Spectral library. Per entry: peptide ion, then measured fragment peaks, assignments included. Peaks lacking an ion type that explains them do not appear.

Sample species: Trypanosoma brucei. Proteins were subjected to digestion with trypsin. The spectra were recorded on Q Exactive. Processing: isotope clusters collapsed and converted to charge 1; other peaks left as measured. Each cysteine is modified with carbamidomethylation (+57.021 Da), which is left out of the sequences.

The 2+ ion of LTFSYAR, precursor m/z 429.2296
120.081=0.457 [imm. F]|136.076=0.131 [imm. Y]|158.092=0.064 [y1-NH3]|175.119=0.286 [y1]|187.144=0.359 [a2]|197.129=0.068 [b2-H2O]|207.113=0.039 [int. FS-CO]|215.139=0.132 [b2]|229.131=0.050 [y2-NH3]|235.107=0.038 [int. FS]|
246.156=0.026 [y2]|392.193=0.035 [y3-NH3]|409.221=0.113 [y3]|496.252=0.437 [y4]|625.311=0.037 [y5-H2O]|626.298=0.047 [y5-NH3]|643.320=1.000 [y5]|726.360=0.029 [y6-H2O]|744.364=0.404 [y6]
Match probability: 0.99

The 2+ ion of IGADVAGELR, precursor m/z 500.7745
101.072=0.036 [int. GA-CO]|102.056=0.035 [imm. E]|129.066=0.042 [int. GA]|143.118=0.114 [a2]|153.102=0.083 [b2-H2O]|158.093=0.078 [y1-NH3]|171.113=0.404 [b2]|175.119=0.237 [y1]|187.073=0.033 [int. AD]|187.108=0.425 [int. DV-CO]|
215.103=0.083 [int. DV]|242.150=0.067 [b3]|244.093=0.101 [int. GAD]|271.177=0.038 [y2-NH3]|286.140=0.036 [int. ADV]|288.203=0.264 [y2]|343.161=0.071 [int. GADV]|357.177=0.139 [b4]|474.268=0.271 [y4]|528.280=0.029 [y5-NH3]|
644.374=0.382 [y6]|759.402=0.323 [y7]|830.438=0.280 [y8]|887.458=1.000 [y9]
Match probability: 0.99

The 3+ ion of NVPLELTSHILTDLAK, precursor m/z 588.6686
102.056=0.107 [imm. E]|110.072=0.194 [imm. H]|129.103=0.257 [y1-H2O]|130.086=0.145 [y1-NH3]|147.113=0.272 [y1]|186.124=1.000 [a2]|201.125=0.149 [y2-NH3]|214.119=0.163 [b2]|218.151=0.122 [y2]|331.234=0.135 [y3]|
340.188=0.231 [int. PLE]|547.306=0.072 [y5]|660.392=0.166 [y6]|773.476=0.117 [y7]|910.539=0.079 [y8]|997.576=0.078 [y9]|1098.614=0.105 [y10]|1322.729=0.114 [y12-H2O]|1340.735=0.206 [y12]|1453.826=0.145 [y13]|
1550.882=0.556 [y14]
Match probability: 0.99